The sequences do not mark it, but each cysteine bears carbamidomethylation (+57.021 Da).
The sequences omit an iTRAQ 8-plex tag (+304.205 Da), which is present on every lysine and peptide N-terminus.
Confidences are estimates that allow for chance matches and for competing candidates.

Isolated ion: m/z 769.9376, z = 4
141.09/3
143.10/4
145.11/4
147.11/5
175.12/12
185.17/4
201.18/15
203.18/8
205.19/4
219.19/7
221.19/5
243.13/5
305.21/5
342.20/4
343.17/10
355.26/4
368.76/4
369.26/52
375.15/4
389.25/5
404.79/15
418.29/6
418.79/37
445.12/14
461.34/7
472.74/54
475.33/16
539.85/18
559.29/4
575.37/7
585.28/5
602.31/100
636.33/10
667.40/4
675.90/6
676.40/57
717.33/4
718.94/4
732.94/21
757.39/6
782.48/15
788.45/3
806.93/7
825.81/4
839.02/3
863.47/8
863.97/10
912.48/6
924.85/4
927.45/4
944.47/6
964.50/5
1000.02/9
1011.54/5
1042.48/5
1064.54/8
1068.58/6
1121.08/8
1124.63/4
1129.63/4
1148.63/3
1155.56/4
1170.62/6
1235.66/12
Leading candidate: KVIEASDIVLEVLDARDPLGCR
P(correct): 99%
Close rivals: none close
Theoretical neutral mass: 3075.7212 Da
Precursor mass error: +0.0 ppm
Share of listed intensity explained: 76%
Backbone bonds with an ion: 14 of 21
Precursor neutral mass: 3075.721 Da
Explained peaks:
141.09/3 = n/a
143.10/4 = n/a
145.11/4 = n/a
147.11/5 = n/a
175.12/12 = y1+
185.17/4 = n/a
201.18/15 = n/a
203.18/8 = n/a
205.19/4 = n/a
219.19/7 = n/a
221.19/5 = n/a
243.13/5 = int. IE
305.21/5 = intact tag
342.20/4 = int. VIE
343.17/10 = int. DAR
355.26/4 = n/a
368.76/4 = n/a
369.26/52 = b1++
375.15/4 = y3-NH3+
389.25/5 = n/a
404.79/15 = n/a
418.29/6 = n/a
418.79/37 = b2++
445.12/14 = n/a
461.34/7 = n/a
472.74/54 = y8++
475.33/16 = b3++
539.85/18 = b4++
559.29/4 = n/a
575.37/7 = b5++
585.28/5 = y5-NH3+
602.31/100 = y5+
636.33/10 = y11++
667.40/4 = b7-H2O++
675.90/6 = n/a
676.40/57 = b7++
717.33/4 = y6+
718.94/4 = n/a
732.94/21 = b8++
757.39/6 = y13++
782.48/15 = b9++
788.45/3 = n/a
806.93/7 = y14++
825.81/4 = b17+++
839.02/3 = b10++
863.47/8 = y15++
863.97/10 = y15++ isotope
912.48/6 = y16-NH3++
924.85/4 = n/a
927.45/4 = y8-NH3+
944.47/6 = y8+
964.50/5 = y17++
1000.02/9 = y18++
1011.54/5 = n/a
1042.48/5 = y9-NH3+
1064.54/8 = y19++
1068.58/6 = n/a
1121.08/8 = y20++
1124.63/4 = n/a
1129.63/4 = n/a
1148.63/3 = n/a
1155.56/4 = y10-NH3+
1170.62/6 = y21++
1235.66/12 = n/a

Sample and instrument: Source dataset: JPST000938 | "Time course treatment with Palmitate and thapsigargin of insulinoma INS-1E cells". Species sampled: Rattus rattus. The digesting enzyme was trypsin. Recorded with HCD fragmentation (instrument: LTQ Orbitrap Velos).